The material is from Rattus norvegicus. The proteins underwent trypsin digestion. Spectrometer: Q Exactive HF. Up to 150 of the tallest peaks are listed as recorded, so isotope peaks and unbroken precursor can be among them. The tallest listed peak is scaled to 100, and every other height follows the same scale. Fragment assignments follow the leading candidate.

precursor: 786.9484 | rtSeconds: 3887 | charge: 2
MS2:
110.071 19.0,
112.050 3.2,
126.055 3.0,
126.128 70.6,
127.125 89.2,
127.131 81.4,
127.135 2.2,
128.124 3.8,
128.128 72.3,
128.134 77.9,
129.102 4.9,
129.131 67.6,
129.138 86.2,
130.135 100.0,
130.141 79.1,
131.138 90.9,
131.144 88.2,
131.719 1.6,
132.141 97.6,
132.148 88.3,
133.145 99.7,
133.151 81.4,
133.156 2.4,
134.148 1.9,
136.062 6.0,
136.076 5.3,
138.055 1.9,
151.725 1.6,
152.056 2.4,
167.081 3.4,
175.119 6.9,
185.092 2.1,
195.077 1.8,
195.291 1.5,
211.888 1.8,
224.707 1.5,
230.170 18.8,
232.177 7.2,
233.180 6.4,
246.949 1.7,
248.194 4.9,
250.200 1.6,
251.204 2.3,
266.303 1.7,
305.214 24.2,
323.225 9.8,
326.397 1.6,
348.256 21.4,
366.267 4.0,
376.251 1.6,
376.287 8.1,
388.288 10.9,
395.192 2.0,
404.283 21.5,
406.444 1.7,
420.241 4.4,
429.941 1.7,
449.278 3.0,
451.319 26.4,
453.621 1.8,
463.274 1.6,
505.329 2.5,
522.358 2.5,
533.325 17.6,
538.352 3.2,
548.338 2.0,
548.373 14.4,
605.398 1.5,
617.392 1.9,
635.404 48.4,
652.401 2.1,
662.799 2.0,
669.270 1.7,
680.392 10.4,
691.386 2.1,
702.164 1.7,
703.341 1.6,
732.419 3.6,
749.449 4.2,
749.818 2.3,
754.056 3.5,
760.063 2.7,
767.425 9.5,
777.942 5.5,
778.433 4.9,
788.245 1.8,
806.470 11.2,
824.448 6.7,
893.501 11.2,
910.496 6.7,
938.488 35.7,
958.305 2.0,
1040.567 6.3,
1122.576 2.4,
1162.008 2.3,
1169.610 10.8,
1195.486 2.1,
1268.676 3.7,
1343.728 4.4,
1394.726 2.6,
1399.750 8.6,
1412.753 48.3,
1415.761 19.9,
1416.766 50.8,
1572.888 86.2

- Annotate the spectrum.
  451.319 [y1 +K(tmtpro)]; 538.352 [y2 +S]; 635.404 [y3 +P]; 749.449 [y4 +N]; 806.470 [y5 +G]; 893.501 [y6 +S]; 1040.567 [y7 +F]; 1169.610 [y8 +E]; 404.283 [b1 +(tmtpro)-V]; 533.325 [b2 +E]; 680.392 [b3 +F]; 767.425 [b4 +S]; 824.448 [b5 +G]; 938.488 [b6 +N]; 1122.576 [b8 +PS]; 617.392 [y3-H2O]; 732.419 [y4-NH3]; 376.287 [a1]; 505.329 [a2]; 652.401 [a3]; 910.496 [a6]; 777.942 [parent-H2O++]; 778.433 [parent-NH3++]; 1572.888 [parent]; 305.214 [intact tag]; 126.128 [tag reporter]; 127.125 [tag reporter]; 127.131 [tag reporter]; 127.135 [tag reporter]; 128.124 [tag reporter]; 128.128 [tag reporter]; 128.134 [tag reporter]; 129.131 [tag reporter]; 129.138 [tag reporter]; 130.135 [tag reporter]; 130.141 [tag reporter]; 131.138 [tag reporter]; 131.144 [tag reporter]; 132.141 [tag reporter]; 132.148 [tag reporter]; 133.145 [tag reporter]; 133.151 [tag reporter]; 133.156 [tag reporter]; 134.148 [tag reporter]

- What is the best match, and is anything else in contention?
  (tmtpro)-VEFSGNPSK(tmtpro) (prob. 99%)